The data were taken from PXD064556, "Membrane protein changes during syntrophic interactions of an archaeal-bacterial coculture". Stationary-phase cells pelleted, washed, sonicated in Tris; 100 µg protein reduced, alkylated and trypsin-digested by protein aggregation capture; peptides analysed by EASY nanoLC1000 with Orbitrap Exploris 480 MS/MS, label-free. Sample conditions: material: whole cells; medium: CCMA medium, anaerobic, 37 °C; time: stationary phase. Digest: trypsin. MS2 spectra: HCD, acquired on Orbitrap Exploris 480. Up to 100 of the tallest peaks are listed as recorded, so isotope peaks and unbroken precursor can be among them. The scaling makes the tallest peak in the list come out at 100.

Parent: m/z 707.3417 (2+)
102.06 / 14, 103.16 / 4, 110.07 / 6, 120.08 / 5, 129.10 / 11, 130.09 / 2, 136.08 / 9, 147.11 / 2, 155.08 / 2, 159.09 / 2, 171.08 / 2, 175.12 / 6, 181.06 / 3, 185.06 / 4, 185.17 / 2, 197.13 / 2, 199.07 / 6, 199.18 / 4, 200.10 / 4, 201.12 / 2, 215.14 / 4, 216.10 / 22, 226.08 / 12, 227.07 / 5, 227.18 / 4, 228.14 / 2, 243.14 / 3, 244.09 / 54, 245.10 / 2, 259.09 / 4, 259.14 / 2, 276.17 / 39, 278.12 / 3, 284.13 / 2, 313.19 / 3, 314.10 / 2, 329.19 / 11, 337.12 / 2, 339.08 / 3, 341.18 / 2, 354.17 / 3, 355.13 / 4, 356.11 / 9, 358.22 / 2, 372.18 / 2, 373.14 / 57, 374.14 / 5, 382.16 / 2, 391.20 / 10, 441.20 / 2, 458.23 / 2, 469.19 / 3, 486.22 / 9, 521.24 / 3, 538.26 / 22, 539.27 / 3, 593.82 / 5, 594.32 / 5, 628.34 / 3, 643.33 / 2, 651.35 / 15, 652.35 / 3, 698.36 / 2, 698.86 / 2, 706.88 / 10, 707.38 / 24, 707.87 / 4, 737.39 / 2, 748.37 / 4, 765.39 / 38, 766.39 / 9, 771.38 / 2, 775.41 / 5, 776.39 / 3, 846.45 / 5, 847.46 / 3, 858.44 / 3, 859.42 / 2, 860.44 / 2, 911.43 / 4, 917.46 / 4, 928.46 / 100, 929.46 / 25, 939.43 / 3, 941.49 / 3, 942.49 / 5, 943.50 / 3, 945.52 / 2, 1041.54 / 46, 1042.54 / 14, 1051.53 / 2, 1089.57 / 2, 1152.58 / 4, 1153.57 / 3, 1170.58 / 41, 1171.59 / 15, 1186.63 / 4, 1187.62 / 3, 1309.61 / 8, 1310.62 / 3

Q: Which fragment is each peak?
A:
mz,ion
175.12,y1
276.17,y2
391.20,y3
538.26,y4
651.35,y5
765.39,y6
928.46,y7
1041.54,y8
1170.58,y9
244.09,b2
373.14,b3
486.22,b4
259.14,y2-NH3
521.24,y4-NH3
748.37,y6-NH3
911.43,y7-NH3
1152.58,y9-H2O
226.08,b2-H2O
227.07,b2-NH3
355.13,b3-H2O
356.11,b3-NH3
469.19,b4-NH3
216.10,a2
458.23,a4
215.14,int(EI-CO)
228.14,int(NI)
243.14,int(EI)
259.09,int(EE)
278.12,int(YN)
354.17,int(EEI-H2O)
372.18,int(EEI)
102.06,imm(E)
120.08,imm(F)
136.08,imm(Y)
245.10,b2 iso1
374.14,b3 iso1
539.27,y4 iso1
652.35,y5 iso1
766.39,y6 iso1
929.46,y7 iso1
1042.54,y8 iso1
1171.59,y9 iso1

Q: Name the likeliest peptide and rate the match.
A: NEEIYNIFDTR, near certain
Further peaks fit a co-eluting peptide: ILPGSVAFALDPGR [z=2] - b2 227.18, y3 329.19, y6 628.34, y7 775.41, y8 846.45, y9 945.52, y11 1089.57, y12 1186.63